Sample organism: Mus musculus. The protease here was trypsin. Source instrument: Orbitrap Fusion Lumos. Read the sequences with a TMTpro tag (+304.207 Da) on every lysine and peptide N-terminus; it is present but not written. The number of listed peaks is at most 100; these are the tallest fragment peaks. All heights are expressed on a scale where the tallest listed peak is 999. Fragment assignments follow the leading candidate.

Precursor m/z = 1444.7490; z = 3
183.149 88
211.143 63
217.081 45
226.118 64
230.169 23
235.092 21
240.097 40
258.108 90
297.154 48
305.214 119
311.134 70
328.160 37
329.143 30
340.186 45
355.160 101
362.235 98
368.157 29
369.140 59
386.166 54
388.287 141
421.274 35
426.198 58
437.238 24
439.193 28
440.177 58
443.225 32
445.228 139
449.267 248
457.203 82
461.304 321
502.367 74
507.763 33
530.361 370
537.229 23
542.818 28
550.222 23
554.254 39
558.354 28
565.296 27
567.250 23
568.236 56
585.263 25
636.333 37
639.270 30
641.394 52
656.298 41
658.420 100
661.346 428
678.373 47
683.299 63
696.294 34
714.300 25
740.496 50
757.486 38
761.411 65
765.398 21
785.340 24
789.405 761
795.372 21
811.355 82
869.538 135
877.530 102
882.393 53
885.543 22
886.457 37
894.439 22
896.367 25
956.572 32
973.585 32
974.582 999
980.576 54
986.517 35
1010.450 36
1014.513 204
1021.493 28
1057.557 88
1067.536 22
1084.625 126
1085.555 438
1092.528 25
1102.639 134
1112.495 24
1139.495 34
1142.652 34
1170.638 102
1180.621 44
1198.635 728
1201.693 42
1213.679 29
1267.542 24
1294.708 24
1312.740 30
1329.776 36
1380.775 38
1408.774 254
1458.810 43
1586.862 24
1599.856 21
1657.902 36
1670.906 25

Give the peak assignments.
m/z 235.09: y2
m/z 445.23: y4
m/z 877.53: y5
m/z 974.58: y6
m/z 1102.64: y7
m/z 1329.78: y9
m/z 1458.81: y10
m/z 1586.86: y11
m/z 1657.90: y12
m/z 1057.56: y16^2+
m/z 362.24: b1
m/z 449.27: b2
m/z 661.35: b4
m/z 789.41: b5
m/z 886.46: b6
m/z 1014.51: b7
m/z 1085.56: b8
m/z 1198.64: b9
m/z 1408.77: b11
m/z 217.08: y2-18
m/z 956.57: y6-18
m/z 1084.63: y7-18
m/z 542.82: y7-18^2+
m/z 1312.74: y9-17
m/z 1067.54: b8-18
m/z 1180.62: b9-18
m/z 421.27: a2
m/z 761.41: a5
m/z 986.52: a7
m/z 1170.64: a9
m/z 1380.78: a11
m/z 183.15: int(LP-28)
m/z 211.14: int(LP)
m/z 226.12: int(QP)
m/z 240.10: int(EQ-18)
m/z 258.11: int(EQ)
m/z 297.15: int(PQA)
m/z 311.13: int(EQA-18)
m/z 328.16: int(QAQ)
m/z 329.14: int(EQA)
m/z 340.19: int(LPE)
m/z 355.16: int(PEQ)
m/z 368.16: int(QEQ-18)
m/z 386.17: int(QEQ)
m/z 426.20: int(PEQA)
m/z 437.24: int(PLPE)
m/z 457.20: int(EQAQ)
m/z 502.37: int(PK-28)
m/z 530.36: int(PK)
m/z 554.25: int(PEQAQ)
m/z 565.30: int(PLPEQ)
m/z 636.33: int(PLPEQA)
m/z 658.42: int(QPK)
m/z 683.30: int(PEQAQE)
m/z 740.50: int(PKPL)
m/z 757.49: int(VQPK)
m/z 869.54: int(PKPLE)
m/z 305.21: tag ion

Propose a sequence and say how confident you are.
GSPDQPQALPLPEQAQEQAQEQAQEQVQPKPLES, very strong, 99%

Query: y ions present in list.
y2, y4, y5, y6, y7, y9, y10, y11, y12 and y16.